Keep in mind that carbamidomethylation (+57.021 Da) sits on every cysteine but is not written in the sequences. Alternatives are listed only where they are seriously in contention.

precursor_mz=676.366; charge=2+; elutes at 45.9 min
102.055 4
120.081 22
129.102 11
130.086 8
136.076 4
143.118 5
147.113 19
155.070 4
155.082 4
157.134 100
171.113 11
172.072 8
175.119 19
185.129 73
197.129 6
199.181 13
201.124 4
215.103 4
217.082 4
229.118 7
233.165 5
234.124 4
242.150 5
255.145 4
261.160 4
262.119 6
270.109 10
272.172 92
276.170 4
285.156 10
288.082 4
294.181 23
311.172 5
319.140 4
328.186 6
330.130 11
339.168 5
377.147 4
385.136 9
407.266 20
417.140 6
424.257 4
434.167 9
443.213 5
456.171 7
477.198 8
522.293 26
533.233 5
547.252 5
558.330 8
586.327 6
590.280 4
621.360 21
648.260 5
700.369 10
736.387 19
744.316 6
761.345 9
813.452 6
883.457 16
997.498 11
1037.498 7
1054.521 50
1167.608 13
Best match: ALIGNFDVDLFK
Confidence in the match: secure
Theoretical neutral mass: 1350.7184 Da | Protein: Imidazoleglycerol-phosphate dehydratase (hisB, A0A177NF64) | Order not shown by the fragments: A1-L2
Labelled peaks: y1 147.113, y2 294.181, y3 407.266, y4 522.293, y5 621.360, y6 736.387, y7 883.457, y8 997.498, y9 1054.521, y10 1167.608, b2 185.129, y1-H2O 129.102, y1-NH3 130.086, y2-H2O 276.170, y9-NH3 1037.498, a2 157.134, internal IG-CO 143.118, internal IG 171.113, internal GN 172.072, internal DL-CO 201.124, internal DV 215.103, internal DL 229.118, internal LF-CO 233.165, internal NF-CO 234.124, internal LF 261.160, internal NF 262.119, internal IGN 285.156, internal GNF 319.140, internal VDL 328.186, internal DVD 330.130, internal NFD 377.147, internal GNFD 434.167, internal DVDL 443.213, internal FDVD 477.198, immonium F 120.081

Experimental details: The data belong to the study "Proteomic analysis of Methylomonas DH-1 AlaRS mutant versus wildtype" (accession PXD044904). The sample was prepared from Methylomonas sp. Experimental condition: strain: DH-1; material: cells; medium: nitrate mineral salts medium with 20% methane. Digestion protease: trypsin. MS instrument: Q Exactive Plus | fragmentation: HCD.